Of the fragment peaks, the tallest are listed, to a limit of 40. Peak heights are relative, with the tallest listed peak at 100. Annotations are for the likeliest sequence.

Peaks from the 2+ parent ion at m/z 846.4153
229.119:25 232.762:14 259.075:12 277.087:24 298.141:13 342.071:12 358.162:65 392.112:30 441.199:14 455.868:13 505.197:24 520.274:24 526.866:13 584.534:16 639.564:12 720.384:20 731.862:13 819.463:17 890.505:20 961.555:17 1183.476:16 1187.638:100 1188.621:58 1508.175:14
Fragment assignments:
y5+	520.274
y6+	720.384
y7+	819.463
y8+	890.505
y11+	1187.638
b2+	229.119
b3+	358.162
b4+	505.197
b4-CH4SO+	441.199
internal-EM(ox)-H2O	259.075
internal-EM(ox)	277.087
internal-PEA	298.141
internal-DEM(ox)	392.112
Call: IDEM(ox)PEAAVK(lac)STANK, 75%

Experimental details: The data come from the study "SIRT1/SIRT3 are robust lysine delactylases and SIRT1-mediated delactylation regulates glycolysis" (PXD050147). Organism of origin: Homo sapiens. The study asks whether the sirtuins SIRT1 and SIRT3 remove lysine lactylation (Kla) and which proteins they target. Proteins from wild-type, SIRT1 knockout and SIRT3 knockout HepG2 cells were digested, and lactylated or acetylated peptides were enriched with pan-specific antibodies and quantified. Enzyme used for proteolysis: trypsin. The instrument in this experiment was Q Exactive HF; ions were fragmented by HCD.